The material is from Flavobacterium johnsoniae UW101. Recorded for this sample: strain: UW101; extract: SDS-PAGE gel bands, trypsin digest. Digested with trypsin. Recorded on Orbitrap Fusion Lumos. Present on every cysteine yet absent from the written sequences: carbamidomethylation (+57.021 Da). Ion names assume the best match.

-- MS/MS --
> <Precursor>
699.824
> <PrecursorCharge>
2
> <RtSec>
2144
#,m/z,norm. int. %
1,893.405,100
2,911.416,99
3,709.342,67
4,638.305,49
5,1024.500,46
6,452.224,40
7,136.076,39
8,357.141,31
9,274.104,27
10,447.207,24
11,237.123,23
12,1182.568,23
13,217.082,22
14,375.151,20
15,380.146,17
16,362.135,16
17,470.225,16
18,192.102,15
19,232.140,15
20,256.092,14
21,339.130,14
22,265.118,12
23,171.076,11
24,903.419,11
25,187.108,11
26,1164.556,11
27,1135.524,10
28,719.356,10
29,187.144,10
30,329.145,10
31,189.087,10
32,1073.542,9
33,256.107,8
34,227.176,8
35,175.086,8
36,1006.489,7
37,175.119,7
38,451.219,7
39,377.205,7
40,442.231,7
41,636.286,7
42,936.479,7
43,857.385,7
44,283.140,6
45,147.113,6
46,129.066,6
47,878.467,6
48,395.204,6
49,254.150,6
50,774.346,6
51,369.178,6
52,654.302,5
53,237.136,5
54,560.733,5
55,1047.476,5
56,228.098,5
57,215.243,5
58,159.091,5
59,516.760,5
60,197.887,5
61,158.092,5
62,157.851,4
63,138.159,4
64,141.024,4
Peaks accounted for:
- 175.119: y(1)
- 232.140: y(2)
- 395.204: y(3)
- 452.224: y(4)
- 638.305: y(5)
- 709.342: y(6)
- 911.416: y(7)
- 1024.500: y(8)
- 1182.568: y(10)
- 217.082: b(2)
- 274.104: b(3)
- 375.151: b(4)
- 158.092: y(1)-NH3
- 1164.556: y(10)-H2O
- 256.092: b(3)-H2O
- 357.141: b(4)-H2O
- 470.225: b(5)-H2O
- 189.087: a(2)
- 136.076: Y immonium
- 159.091: W immonium
Leading candidate: TDGTLW[Oxidation]AWGYGR
How sure: 90%
PTMs: oxidation on W6; Monoisotopic mass: 1397.6364 Da; Cleavages seen: 10 of 11; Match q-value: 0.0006; Source protein: Regulator of chromosome condensation, RCC1 (Fjoh_1189, A5FKP6); Protein positions: 86-97; Protein's organism: Flavobacterium johnsoniae; Observed mass: 1397.633 Da; Stretches of unproven order: T1-D2